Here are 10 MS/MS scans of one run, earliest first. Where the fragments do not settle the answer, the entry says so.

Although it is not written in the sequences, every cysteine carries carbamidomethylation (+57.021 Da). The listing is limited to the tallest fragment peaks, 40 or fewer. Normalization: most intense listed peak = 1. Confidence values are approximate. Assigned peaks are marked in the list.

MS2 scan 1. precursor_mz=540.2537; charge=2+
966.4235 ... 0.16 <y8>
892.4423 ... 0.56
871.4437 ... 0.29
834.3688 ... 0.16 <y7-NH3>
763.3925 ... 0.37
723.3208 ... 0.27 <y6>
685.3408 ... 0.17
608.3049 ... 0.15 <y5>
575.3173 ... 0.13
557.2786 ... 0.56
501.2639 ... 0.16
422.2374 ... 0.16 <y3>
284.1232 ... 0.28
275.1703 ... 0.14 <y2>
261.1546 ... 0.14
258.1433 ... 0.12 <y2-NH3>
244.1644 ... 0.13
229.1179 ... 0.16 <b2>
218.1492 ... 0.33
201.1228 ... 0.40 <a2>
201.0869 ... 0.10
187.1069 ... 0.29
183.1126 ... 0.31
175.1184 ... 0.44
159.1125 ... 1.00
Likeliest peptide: LDQDADFQK, high, 99%
Cleavages seen: 6 of 8; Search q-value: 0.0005

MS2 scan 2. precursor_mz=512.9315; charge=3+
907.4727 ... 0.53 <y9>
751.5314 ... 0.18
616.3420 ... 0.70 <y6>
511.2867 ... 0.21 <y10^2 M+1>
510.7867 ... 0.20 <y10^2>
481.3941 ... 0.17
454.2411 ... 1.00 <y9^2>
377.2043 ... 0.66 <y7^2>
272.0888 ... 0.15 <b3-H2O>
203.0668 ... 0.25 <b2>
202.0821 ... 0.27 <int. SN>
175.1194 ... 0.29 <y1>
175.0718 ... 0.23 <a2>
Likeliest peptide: DSSNLLPGHGGVLDR, fairly high, 90%
Cleavages seen: 6 of 14; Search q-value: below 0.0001

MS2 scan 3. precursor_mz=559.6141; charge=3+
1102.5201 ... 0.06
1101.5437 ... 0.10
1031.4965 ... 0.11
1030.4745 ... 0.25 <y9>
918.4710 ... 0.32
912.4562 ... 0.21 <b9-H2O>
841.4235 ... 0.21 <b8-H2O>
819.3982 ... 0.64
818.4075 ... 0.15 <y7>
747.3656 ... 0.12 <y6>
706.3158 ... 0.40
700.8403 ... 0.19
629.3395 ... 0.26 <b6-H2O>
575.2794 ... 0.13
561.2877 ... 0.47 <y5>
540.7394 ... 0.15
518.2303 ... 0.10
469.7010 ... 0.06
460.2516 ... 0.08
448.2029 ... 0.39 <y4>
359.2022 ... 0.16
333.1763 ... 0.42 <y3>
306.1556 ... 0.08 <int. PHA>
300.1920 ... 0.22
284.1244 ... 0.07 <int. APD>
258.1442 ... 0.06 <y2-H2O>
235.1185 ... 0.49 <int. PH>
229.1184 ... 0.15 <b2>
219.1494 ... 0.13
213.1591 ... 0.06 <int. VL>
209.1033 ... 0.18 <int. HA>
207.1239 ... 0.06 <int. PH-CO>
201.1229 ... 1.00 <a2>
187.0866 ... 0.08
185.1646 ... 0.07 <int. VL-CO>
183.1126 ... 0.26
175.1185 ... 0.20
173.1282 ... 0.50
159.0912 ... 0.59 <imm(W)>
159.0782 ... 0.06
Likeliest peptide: EVLPHAPDAWIDGEK, high, 99%
Cleavages seen: 7 of 14; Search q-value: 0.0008

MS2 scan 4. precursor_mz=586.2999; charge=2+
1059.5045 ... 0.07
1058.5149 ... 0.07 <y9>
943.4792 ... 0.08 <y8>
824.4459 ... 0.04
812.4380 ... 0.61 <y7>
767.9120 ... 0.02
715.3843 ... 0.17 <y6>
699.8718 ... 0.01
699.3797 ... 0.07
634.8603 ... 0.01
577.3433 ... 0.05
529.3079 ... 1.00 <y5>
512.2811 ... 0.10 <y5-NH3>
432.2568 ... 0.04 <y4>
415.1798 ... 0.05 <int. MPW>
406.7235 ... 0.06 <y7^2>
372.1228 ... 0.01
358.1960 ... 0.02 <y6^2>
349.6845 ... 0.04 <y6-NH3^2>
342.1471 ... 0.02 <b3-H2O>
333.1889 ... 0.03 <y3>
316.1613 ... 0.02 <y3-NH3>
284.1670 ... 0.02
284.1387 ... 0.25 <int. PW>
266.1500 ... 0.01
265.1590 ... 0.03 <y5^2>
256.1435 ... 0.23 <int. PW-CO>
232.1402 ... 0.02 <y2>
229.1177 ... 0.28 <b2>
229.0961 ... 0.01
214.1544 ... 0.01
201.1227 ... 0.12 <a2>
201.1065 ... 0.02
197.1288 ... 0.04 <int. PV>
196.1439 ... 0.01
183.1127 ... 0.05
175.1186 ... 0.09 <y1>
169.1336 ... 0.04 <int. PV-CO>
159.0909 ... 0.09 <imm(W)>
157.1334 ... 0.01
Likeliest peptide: IDMPWPVTGR, high, 99%
Cleavages seen: 9 of 9; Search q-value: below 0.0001

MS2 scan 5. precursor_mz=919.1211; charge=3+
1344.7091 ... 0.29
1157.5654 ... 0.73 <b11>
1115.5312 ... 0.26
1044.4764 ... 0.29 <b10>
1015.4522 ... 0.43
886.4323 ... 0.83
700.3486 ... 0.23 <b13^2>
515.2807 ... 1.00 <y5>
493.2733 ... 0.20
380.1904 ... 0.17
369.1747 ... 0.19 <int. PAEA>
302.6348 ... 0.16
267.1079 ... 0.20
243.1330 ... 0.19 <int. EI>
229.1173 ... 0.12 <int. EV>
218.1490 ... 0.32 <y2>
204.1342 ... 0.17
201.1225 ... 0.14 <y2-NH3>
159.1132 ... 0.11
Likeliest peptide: VGDTLKEGDEILELEVEGGEQPAEAK, fairly high, 90%
Cleavages seen: 5 of 25; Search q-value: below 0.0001

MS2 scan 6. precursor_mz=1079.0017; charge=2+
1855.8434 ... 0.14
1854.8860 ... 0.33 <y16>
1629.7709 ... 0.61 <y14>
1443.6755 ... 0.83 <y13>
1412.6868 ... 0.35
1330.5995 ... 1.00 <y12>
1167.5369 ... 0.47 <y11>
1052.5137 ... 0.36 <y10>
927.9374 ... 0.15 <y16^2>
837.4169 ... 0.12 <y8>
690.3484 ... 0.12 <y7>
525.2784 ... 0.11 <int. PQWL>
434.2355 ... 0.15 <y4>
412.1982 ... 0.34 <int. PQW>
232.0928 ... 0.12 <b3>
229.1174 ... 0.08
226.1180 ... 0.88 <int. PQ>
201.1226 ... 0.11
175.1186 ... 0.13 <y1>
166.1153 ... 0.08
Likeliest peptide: SGSAPQWLYDNTFANATSAR, high, 99%
Cleavages seen: 11 of 19; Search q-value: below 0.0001

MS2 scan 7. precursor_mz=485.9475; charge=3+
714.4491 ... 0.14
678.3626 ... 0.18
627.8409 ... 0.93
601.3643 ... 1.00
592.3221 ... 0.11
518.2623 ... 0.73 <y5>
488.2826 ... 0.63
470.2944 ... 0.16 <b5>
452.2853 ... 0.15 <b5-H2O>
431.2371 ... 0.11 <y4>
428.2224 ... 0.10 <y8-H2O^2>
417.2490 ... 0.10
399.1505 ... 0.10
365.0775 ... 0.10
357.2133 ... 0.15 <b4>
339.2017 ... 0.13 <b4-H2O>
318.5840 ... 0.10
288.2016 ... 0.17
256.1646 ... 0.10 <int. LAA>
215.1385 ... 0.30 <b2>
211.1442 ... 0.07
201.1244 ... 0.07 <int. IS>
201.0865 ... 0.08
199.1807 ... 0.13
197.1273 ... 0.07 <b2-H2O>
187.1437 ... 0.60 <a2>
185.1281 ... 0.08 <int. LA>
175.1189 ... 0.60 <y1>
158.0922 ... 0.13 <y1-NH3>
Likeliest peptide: TLAALIQNISNAAR, fairly high, 90%
Cleavages seen: 6 of 13; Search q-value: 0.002

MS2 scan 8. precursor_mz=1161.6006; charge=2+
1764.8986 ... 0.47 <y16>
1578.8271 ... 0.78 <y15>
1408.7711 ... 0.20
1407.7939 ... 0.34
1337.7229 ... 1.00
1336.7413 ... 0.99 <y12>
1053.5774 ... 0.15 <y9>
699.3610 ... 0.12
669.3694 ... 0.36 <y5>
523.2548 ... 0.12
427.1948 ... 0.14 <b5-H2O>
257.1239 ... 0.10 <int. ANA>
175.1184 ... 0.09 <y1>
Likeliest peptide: STANALWGNAPSVLVGDFLYAR, fairly high, 90%
Cleavages seen: 6 of 21; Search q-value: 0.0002

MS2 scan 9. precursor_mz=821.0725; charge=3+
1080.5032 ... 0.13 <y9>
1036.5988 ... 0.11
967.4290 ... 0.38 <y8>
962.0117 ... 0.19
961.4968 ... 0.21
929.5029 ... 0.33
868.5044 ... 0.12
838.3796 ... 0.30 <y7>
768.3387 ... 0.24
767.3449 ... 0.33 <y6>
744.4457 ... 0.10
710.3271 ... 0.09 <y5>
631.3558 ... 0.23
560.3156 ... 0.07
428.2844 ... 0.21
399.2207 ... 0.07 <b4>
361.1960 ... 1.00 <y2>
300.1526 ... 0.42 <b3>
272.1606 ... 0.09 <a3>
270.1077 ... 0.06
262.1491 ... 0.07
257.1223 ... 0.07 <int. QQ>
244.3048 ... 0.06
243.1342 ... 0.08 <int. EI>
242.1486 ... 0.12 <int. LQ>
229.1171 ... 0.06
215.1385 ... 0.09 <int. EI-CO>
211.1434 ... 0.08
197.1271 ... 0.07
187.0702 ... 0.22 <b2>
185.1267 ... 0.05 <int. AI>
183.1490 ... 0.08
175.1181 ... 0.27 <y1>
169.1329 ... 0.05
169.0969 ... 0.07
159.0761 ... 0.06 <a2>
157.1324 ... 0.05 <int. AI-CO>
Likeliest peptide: DAIVDGLQQIQAEIEAGSFDWR, fairly high, 90%
Cleavages seen: 10 of 21; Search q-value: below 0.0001

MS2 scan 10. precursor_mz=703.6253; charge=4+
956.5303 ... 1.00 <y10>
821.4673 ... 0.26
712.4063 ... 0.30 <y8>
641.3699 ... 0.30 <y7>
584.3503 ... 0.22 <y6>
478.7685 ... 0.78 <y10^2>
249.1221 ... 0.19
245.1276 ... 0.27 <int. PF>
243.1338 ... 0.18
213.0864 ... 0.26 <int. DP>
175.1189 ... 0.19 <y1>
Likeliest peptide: SDPDIAAMIGTSAALAISGIPFAGPIGAAR, low, 60%

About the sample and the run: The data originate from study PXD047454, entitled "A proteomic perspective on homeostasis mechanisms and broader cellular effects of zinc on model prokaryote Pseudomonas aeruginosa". Species sampled: Pseudomonas aeruginosa PAO1. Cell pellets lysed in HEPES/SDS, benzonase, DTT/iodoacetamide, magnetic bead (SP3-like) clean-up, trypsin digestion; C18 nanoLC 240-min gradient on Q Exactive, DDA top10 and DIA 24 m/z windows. Sample conditions: material: cells; medium: M9 minimal medium; time: 16 h (mid-log phase). The proteins had been digested by trypsin. Instrument for these spectra: Q Exactive.